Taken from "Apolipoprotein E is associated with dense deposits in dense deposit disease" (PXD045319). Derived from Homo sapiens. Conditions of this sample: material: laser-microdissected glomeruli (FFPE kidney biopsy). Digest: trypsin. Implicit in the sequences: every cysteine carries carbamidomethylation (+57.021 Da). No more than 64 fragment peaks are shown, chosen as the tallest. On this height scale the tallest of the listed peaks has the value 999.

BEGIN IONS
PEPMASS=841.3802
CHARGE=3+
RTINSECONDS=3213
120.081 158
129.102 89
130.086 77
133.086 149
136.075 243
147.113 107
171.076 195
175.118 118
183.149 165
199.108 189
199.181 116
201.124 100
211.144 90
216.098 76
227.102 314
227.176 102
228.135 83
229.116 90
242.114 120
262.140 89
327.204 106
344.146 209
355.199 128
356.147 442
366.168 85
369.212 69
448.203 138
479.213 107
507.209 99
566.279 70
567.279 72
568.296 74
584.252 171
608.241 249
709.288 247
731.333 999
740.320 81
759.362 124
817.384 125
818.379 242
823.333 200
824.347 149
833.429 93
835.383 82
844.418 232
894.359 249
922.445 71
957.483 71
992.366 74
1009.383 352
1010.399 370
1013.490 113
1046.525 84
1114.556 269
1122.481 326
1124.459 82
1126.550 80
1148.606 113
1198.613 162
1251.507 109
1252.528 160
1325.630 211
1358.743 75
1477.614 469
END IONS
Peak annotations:
147.113	y1
262.140	y2
448.203	y4
608.241	y5
709.288	y6
823.333	y7
894.359	y8
1009.383	y9
1122.481	y10
1251.507	y11
1477.614	y13
229.116	b2
344.146	b3
507.209	b4
835.383	b7
129.102	y1-H2O
130.086	y1-NH3
992.366	y9-NH3
817.384	b7-H2O
201.124	a2
479.213	a4
356.147	int PEE
566.279	int PLPEE
136.075	Imm-Y
Putative peptide: LDDYLNTPLPEEIDANTCGEDK (very high, 99%)
Molecular formula: C106H164N26O43S
Mass error: +0.8 ppm
Bond coverage: 15 of 21
From protein: Chloride intracellular channel protein 5 (CLIC5, Q9NZA1)
Protein's organism: Homo sapiens